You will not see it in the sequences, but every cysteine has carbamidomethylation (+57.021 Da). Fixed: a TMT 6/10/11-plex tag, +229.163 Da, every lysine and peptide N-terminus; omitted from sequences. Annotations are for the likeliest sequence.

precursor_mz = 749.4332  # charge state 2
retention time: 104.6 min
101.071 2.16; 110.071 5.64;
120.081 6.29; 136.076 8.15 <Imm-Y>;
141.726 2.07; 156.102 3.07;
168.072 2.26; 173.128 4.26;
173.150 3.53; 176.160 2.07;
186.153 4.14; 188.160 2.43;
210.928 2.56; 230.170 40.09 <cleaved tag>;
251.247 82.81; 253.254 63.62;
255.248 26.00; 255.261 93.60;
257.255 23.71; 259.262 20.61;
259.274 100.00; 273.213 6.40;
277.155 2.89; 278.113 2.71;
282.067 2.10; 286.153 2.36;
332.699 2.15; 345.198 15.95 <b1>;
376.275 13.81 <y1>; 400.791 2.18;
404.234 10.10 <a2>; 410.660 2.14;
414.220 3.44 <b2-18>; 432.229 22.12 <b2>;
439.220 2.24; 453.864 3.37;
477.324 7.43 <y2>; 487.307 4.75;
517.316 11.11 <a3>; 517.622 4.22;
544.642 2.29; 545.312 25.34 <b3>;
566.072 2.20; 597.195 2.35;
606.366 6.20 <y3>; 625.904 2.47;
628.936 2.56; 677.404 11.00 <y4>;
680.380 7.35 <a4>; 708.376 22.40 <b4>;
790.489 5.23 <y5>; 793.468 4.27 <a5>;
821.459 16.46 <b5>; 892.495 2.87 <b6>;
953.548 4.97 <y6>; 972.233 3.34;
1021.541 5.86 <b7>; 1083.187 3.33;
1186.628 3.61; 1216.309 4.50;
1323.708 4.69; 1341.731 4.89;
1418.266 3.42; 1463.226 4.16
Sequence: DSIYLAETK
Posterior probability: 99%
Modifications: only the fixed ones; Molecular formula: C62[13C]8H114N12[15N]2O21; Mass error: +1.8 ppm; Bonds covered: 8 of 8; Stretches of unproven order: none

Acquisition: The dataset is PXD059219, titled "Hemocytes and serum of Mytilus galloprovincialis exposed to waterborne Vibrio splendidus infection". The sample was taken from Mytilus galloprovincialis. The protease here was trypsin. Source instrument: LTQ Orbitrap Elite.